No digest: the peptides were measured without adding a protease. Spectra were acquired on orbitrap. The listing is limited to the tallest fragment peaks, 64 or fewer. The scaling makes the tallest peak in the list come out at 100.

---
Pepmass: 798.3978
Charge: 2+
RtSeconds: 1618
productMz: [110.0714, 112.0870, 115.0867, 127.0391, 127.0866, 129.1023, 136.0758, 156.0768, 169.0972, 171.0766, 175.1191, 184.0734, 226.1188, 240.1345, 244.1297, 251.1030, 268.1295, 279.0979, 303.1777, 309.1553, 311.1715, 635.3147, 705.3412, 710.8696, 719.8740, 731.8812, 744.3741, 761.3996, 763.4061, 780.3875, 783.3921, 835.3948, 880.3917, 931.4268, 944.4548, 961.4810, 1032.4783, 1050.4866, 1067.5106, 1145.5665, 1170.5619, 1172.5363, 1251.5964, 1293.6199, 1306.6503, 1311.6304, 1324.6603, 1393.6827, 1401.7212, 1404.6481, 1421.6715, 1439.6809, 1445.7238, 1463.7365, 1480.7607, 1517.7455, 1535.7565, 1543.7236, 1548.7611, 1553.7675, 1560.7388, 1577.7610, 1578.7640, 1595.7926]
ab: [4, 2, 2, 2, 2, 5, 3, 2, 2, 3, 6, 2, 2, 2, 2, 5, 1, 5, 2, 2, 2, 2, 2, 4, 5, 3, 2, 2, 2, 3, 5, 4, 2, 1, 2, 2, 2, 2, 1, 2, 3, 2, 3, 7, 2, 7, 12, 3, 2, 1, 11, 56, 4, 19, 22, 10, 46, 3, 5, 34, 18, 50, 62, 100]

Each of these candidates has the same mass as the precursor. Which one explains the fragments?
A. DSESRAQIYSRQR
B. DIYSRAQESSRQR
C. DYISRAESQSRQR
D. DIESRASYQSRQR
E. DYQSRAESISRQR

Choice C (DYISRAESQSRQR). b and y ion matches: 6 for A, 8 for B, 11 for C, 6 for D and 7 for E.

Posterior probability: 0.99
Peak assignments: imm. R-NH3 (112.0870); imm. Y (136.0758); y_1 (175.1191); a_2 (251.1030); b_2 (279.0979); y_2 (303.1777); b_5 (635.3147); y_12-H2O(2+) (731.8812); y_6-NH3 (744.3741); y_6 (761.3996); b_7 (835.3948); y_8-NH3 (944.4548); y_8 (961.4810); b_9-H2O (1032.4783); b_9 (1050.4866); b_11 (1293.6199); a_12 (1393.6827); b_12-NH3 (1404.6481); b_12 (1421.6715); y_12-NH3 (1463.7365); y_12 (1480.7607); p (1595.7926)